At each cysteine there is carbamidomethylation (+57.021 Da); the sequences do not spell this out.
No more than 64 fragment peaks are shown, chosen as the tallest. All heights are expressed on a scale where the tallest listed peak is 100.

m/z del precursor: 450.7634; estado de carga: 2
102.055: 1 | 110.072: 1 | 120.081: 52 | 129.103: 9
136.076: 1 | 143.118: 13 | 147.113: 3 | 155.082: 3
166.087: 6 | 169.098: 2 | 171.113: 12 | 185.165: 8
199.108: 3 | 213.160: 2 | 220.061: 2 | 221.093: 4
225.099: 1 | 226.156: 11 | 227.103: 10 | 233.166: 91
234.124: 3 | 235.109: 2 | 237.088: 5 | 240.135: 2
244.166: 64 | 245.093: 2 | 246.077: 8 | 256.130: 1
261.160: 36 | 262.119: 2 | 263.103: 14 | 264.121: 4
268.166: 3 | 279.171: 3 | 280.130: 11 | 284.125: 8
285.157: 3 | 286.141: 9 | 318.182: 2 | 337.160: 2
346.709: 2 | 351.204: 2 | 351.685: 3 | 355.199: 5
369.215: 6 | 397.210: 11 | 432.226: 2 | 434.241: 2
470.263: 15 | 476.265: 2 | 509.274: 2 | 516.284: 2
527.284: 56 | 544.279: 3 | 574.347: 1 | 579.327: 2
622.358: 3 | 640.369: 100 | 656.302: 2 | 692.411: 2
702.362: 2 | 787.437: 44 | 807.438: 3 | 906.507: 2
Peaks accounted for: imm E 102.055, imm F 120.081, y1-H2O 129.103, internal LG-CO 143.118, y1 147.113, internal GP 155.082, internal LG 171.113, internal PE-CO 199.108, y2-H2O 226.156, internal PE 227.103, a2 233.166, y2 244.166, b2 261.160, internal LGP 268.166, internal GPE 284.125, internal FLG 318.182, y3-H2O 355.199, internal LGPE 397.210, y4 470.263, y5-H2O 509.274, y5 527.284, y6-H2O 622.358, y6 640.369, y7 787.437
Match: IFLGPEPK
Estimated confidence: 0.99
PTMs: none | Chemical formula: C44H69N9O11 | Mass error: +0.7 ppm | Taxon: Homo sapiens | Precursor neutral mass: 899.512 Da | Specificity: one end was not made by the enzyme | Residues the ladder does not order: P5-E6

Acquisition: Species: Homo sapiens. Experimental condition: method: Orbitrap Fusion Lumos, chymotrypsin digest, EThcD. The proteins underwent chymotrypsin digestion. Fragmentation was done with HCD.